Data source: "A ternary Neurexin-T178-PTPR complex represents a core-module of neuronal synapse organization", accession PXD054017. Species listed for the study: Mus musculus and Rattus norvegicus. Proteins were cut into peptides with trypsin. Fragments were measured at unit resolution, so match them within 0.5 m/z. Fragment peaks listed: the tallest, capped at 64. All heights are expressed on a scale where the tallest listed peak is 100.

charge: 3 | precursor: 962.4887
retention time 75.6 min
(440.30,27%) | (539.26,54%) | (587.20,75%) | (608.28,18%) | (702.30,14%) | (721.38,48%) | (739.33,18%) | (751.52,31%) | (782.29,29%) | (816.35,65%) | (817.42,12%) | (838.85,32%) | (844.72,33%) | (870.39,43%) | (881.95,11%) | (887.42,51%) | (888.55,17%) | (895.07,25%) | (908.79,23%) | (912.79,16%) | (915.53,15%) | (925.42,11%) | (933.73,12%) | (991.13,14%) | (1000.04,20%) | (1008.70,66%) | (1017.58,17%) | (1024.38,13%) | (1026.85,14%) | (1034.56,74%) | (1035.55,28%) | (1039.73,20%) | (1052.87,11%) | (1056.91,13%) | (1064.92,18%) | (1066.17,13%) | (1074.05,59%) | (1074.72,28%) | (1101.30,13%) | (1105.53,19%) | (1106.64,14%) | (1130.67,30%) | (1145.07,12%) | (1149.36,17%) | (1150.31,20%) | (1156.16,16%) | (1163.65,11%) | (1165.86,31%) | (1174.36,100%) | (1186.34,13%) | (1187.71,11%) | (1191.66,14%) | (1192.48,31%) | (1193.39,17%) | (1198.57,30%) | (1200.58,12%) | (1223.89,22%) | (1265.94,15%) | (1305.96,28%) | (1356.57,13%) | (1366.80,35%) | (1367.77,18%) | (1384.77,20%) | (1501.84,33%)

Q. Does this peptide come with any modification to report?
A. Yes, namely cyclisation to pyroglutamate on the N-terminus.

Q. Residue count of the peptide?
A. 26 residues long.

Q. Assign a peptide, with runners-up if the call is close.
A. (-17.03)-QTVQVSLMLNTWPVISAFANDPDVTR - firm, 99%

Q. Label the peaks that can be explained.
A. 587.20: y5 | 702.30: y6 | 816.35: y7 | 887.42: y8 | 1034.56: y9 | 1105.53: y10 | 1192.48: y11 | 1501.84: y14 | 751.52: y14++ | 844.72: y15++ | 895.07: y16++ | 1008.70: y18++ | 1074.05: y19++ | 1130.67: y20++ | 1174.36: y21++ | 1223.89: y22++ | 440.30: b4 | 539.26: b5 | 739.33: b7 | 870.39: b8 | 1384.77: b12 | 1150.31: b21++ | 1305.96: b24++ | 608.28: b6-H2O | 721.38: b7-H2O | 881.95: b16-H2O++ | 991.13: b18-H2O++ | 1198.57: b11 or b22++ | 1356.57: b25++ or a12 | 817.42: y7 iso1 | 888.55: y8 iso1 | 1106.64: y10 iso1 | 1193.39: y11 iso1

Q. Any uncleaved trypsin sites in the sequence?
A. The peptide contains none.

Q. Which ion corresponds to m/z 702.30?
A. Peak at m/z 702.30, assigned y6: the last 6 residues (DPDVTR), charge 1+.

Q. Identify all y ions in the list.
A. y5, y6, y7, y8, y9, y10, y11, y14, y15, y16, y18, y19, y20, y21 and y22.